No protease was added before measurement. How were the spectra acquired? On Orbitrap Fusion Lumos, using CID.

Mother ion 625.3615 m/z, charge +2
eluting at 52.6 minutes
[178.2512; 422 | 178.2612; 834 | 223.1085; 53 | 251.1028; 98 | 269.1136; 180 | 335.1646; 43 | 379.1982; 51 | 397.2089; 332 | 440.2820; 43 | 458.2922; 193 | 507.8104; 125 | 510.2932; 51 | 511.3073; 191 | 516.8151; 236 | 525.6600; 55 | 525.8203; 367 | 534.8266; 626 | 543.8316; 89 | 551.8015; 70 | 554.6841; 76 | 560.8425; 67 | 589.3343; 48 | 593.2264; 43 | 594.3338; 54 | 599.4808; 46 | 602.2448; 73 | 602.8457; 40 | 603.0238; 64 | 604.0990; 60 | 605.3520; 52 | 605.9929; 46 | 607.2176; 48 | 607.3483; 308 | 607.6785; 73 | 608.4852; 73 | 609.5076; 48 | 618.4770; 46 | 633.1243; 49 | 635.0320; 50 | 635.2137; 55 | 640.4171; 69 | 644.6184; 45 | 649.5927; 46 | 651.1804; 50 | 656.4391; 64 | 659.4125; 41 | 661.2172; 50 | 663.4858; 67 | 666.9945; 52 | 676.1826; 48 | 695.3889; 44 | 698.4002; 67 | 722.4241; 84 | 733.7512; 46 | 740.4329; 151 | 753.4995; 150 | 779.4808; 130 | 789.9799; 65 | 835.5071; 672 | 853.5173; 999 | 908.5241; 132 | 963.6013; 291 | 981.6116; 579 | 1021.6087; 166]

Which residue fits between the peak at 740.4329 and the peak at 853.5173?
The gap equals 113.0844 and corresponds to leucine or isoleucine (L/I), which has a residue mass of 113.0841.

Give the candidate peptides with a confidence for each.
EVIERLIKSY
Match confidence: 99%

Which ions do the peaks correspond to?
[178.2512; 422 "n/a" | 178.2612; 834 "n/a" | 223.1085; 53 "n/a" | 251.1028; 98 "y2-H2O" | 269.1136; 180 "y2" | 335.1646; 43 "n/a" | 379.1982; 51 "y3-H2O" | 397.2089; 332 "y3" | 440.2820; 43 "n/a" | 458.2922; 193 "n/a" | 507.8104; 125 "n/a" | 510.2932; 51 "y4" | 511.3073; 191 "y8(2+)" | 516.8151; 236 "n/a" | 525.6600; 55 "n/a" | 525.8203; 367 "b9-H2O(2+)" | 534.8266; 626 "b9(2+)" | 543.8316; 89 "n/a" | 551.8015; 70 "n/a" | 554.6841; 76 "n/a" | 560.8425; 67 "y9(2+)" | 589.3343; 48 "n/a" | 593.2264; 43 "n/a" | 594.3338; 54 "n/a" | 599.4808; 46 "n/a" | 602.2448; 73 "n/a" | 602.8457; 40 "n/a" | 603.0238; 64 "n/a" | 604.0990; 60 "n/a" | 605.3520; 52 "n/a" | 605.9929; 46 "n/a" | 607.2176; 48 "n/a" | 607.3483; 308 "n/a" | 607.6785; 73 "n/a" | 608.4852; 73 "n/a" | 609.5076; 48 "n/a" | 618.4770; 46 "n/a" | 633.1243; 49 "n/a" | 635.0320; 50 "n/a" | 635.2137; 55 "n/a" | 640.4171; 69 "n/a" | 644.6184; 45 "n/a" | 649.5927; 46 "n/a" | 651.1804; 50 "n/a" | 656.4391; 64 "n/a" | 659.4125; 41 "n/a" | 661.2172; 50 "n/a" | 663.4858; 67 "n/a" | 666.9945; 52 "n/a" | 676.1826; 48 "n/a" | 695.3889; 44 "n/a" | 698.4002; 67 "n/a" | 722.4241; 84 "b6-H2O" | 733.7512; 46 "n/a" | 740.4329; 151 "b6" | 753.4995; 150 "n/a" | 779.4808; 130 "y6" | 789.9799; 65 "n/a" | 835.5071; 672 "b7-H2O" | 853.5173; 999 "b7" | 908.5241; 132 "y7" | 963.6013; 291 "b8-H2O" | 981.6116; 579 "b8" | 1021.6087; 166 "y8"]

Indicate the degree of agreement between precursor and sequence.
The theoretical m/z is 625.3612, which gives an error of +0.5 ppm.

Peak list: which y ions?
y2, y3, y4, y6, y7, y8 and y9.